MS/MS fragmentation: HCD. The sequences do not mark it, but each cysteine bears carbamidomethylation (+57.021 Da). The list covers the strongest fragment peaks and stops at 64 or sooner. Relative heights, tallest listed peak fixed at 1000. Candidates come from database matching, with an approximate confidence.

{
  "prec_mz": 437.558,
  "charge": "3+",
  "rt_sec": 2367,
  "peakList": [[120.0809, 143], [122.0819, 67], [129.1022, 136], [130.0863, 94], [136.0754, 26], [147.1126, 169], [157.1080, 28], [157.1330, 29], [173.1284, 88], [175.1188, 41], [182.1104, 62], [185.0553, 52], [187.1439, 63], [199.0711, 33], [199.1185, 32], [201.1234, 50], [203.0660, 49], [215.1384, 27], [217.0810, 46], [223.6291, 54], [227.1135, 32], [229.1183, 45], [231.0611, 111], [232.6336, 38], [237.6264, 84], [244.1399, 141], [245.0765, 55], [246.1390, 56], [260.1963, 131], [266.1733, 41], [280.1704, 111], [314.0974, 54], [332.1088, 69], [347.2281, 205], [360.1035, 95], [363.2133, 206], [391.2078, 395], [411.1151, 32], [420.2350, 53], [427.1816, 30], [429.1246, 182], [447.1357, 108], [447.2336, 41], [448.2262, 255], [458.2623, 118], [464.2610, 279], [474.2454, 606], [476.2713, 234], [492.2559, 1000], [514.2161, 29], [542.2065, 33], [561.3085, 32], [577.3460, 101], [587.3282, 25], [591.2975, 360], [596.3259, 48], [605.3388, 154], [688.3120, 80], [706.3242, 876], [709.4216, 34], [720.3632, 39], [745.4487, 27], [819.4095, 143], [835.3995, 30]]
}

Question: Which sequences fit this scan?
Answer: {"RSFTLDDESLK": "almost certain, 99%"}

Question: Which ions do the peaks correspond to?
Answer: immonium F = 120.0809 | y1-H2O = 129.1022 | y1-NH3 = 130.0863 | y1 = 147.1126 | int SL-CO = 173.1284 | int TL-CO = 187.1439 | int ES-H2O = 199.0711 | int SL = 201.1234 | int DD-CO = 203.0660 | int TL = 215.1384 | int ES = 217.0810 | b2-NH3 = 227.1135 | int LD = 229.1183 | int DD = 231.0611 | b4-H2O 2+ = 237.6264 | b2 = 244.1399 | int DE = 245.0765 | y2 = 260.1963 | int DES-H2O = 314.0974 | int DES = 332.1088 | y3 = 347.2281 | int DDE = 360.1035 | a3 = 363.2133 | b3 = 391.2078 | int DDES = 447.1357 | y4-H2O = 458.2623 | a4 = 464.2610 | b4-H2O = 474.2454 | y4 = 476.2713 | b4 = 492.2559 | a5 = 577.3460 | b5-H2O = 587.3282 | y5 = 591.2975 | b5 = 605.3388 | y6-H2O = 688.3120 | y6 = 706.3242 | b6 = 720.3632 | y7 = 819.4095 | b7 = 835.3995

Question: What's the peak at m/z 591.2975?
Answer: You are looking at y5 at m/z 591.2975, which corresponds to the last 5 residues (DESLK), charge 1+.

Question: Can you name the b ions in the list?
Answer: b2, b3, b4, b5, b6 and b7.

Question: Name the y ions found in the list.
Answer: y1, y2, y3, y4, y5, y6 and y7.